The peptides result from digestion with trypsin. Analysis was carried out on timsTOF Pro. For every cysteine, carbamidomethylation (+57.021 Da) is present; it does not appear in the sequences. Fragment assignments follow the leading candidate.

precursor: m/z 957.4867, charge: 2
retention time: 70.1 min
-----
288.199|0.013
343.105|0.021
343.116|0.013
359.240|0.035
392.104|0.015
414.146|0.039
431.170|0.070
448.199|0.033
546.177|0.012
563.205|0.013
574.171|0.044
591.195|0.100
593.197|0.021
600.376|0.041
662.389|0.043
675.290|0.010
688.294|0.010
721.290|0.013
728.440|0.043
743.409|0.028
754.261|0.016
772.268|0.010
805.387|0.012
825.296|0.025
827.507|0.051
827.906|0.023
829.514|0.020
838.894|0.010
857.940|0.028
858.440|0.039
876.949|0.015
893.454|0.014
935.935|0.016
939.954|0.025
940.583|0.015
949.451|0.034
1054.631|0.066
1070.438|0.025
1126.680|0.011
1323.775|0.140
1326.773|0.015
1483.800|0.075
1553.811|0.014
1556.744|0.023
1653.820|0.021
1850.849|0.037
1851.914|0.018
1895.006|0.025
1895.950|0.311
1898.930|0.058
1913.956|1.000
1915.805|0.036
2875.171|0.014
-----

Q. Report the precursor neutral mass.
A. Neutral mass: 1912.959 Da; formula: (m/z − 1.00728) × 2.

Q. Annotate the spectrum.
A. {"288.20": "y2", "343.11": "b3-NH3", "359.24": "y3", "392.10": "internal CAC", "414.15": "b4-NH3", "431.17": "b4", "563.21": "a5", "574.17": "b5-NH3", "591.20": "b5", "600.38": "y5", "662.39": "y12++", "728.44": "y6", "772.27": "b7-NH3", "827.51": "y7", "857.94": "y15++", "858.44": "y15++ 13C", "893.45": "y16++", "940.58": "y8", "1054.63": "y9", "1070.44": "b10-NH3", "1323.78": "y12", "1483.80": "y13", "1913.96": "parent"}

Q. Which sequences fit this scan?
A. QACACPTANIVQQLAIR 99%

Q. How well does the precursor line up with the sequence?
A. m/z (calc) = 957.4878; error = -1.2 ppm.

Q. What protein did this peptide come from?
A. Tenascin R (restrictin, janusin) (tnr, A0A8C7UZN2, Oncorhynchus mykiss), residues 128 to 144.